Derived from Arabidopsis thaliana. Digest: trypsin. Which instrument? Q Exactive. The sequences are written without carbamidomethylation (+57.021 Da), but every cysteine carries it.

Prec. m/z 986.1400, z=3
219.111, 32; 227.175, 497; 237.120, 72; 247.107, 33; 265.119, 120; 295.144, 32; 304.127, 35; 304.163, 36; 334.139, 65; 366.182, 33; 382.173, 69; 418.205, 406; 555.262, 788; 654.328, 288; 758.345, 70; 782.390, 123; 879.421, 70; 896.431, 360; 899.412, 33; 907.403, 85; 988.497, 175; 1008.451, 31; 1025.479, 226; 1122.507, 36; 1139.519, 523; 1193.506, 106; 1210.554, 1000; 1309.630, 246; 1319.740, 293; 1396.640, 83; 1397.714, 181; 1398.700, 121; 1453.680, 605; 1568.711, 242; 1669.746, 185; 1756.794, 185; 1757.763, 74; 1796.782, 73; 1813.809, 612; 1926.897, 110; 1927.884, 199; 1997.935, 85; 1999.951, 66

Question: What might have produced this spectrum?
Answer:
1. IIYTSSFFALGSTDGSVANENQVHNER: very high

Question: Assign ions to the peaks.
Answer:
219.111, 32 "int. FA"; 227.175, 497 "b2"; 237.120, 72 "none"; 247.107, 33 "int. YT-H2O"; 265.119, 120 "int. YT"; 295.144, 32 "int. FF"; 304.127, 35 "none"; 304.163, 36 "y2"; 334.139, 65 "none"; 366.182, 33 "int. FFA"; 382.173, 69 "int. SFF"; 418.205, 406 "y3"; 555.262, 788 "y4"; 654.328, 288 "y5"; 758.345, 70 "none"; 782.390, 123 "y6"; 879.421, 70 "y7-NH3"; 896.431, 360 "y7"; 899.412, 33 "none"; 907.403, 85 "y17++"; 988.497, 175 "none"; 1008.451, 31 "y8-NH3"; 1025.479, 226 "y8"; 1122.507, 36 "y9-NH3"; 1139.519, 523 "y9"; 1193.506, 106 "none"; 1210.554, 1000 "y10"; 1309.630, 246 "y11"; 1319.740, 293 "none"; 1396.640, 83 "y12"; 1397.714, 181 "none"; 1398.700, 121 "none"; 1453.680, 605 "y13"; 1568.711, 242 "y14"; 1669.746, 185 "y15"; 1756.794, 185 "y16"; 1757.763, 74 "none"; 1796.782, 73 "y17-NH3"; 1813.809, 612 "y17"; 1926.897, 110 "y18"; 1927.884, 199 "y18 isotope"; 1997.935, 85 "y19"; 1999.951, 66 "none"

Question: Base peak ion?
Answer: That peak, m/z 1210.554, is y10: the last 10 residues (ANENQVHNER), charge 1+.